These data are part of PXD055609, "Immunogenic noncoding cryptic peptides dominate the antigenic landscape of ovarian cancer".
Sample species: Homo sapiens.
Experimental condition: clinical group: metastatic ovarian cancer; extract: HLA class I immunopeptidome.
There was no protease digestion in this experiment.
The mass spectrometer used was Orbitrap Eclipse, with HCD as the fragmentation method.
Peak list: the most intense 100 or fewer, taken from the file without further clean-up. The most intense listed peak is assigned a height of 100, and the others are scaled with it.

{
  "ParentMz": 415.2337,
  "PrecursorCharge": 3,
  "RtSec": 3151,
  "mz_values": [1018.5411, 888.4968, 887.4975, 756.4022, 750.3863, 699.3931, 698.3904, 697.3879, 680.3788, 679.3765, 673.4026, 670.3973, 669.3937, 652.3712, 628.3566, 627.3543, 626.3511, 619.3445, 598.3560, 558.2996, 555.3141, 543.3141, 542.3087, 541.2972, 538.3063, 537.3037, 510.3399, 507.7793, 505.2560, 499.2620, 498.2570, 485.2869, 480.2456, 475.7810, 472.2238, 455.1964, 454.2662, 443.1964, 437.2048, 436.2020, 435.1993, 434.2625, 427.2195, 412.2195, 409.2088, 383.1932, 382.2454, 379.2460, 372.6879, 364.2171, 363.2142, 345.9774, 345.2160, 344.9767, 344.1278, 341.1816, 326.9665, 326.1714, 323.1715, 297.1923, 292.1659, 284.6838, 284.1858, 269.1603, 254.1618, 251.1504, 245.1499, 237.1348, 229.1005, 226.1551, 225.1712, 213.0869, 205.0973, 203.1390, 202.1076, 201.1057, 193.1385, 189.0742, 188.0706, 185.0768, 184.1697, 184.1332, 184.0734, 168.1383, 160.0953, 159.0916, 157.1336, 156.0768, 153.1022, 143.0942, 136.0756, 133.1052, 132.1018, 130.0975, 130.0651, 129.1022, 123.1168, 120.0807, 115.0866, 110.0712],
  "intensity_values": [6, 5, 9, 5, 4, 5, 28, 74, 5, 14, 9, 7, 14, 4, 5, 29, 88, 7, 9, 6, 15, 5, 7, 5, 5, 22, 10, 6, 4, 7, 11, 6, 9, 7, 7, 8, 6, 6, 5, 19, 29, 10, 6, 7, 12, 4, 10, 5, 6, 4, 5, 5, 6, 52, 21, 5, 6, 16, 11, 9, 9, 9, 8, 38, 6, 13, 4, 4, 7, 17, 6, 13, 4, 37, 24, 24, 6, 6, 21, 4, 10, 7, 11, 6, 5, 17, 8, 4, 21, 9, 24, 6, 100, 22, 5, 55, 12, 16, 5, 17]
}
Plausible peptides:
- KPMDVYKIHL	99%
Formula: C58H94N14O14S
Error: -0.2 ppm
Protein's organism: Homo sapiens
Neutral mass: 1242.679 Da
Order not shown by the fragments: none
Interpreted peaks: 110.0712 -> Imm-H, 132.1018 -> y1, 133.1052 -> y1 13C, 136.0756 -> Imm-Y, 226.1551 -> b2, 251.1504 -> y2-H2O, 269.1603 -> y2, 344.1278 -> internal-PMD, 379.2460 -> internal-KIH, 382.2454 -> y3, 443.1964 -> internal-PMDV, 455.1964 -> b4-NH3, 472.2238 -> b4, 510.3399 -> y4, 542.3087 -> internal-YKIH, 558.2996 -> y9^2, 673.4026 -> y5, 887.4975 -> y7, 888.4968 -> y7 13C, 1018.5411 -> y8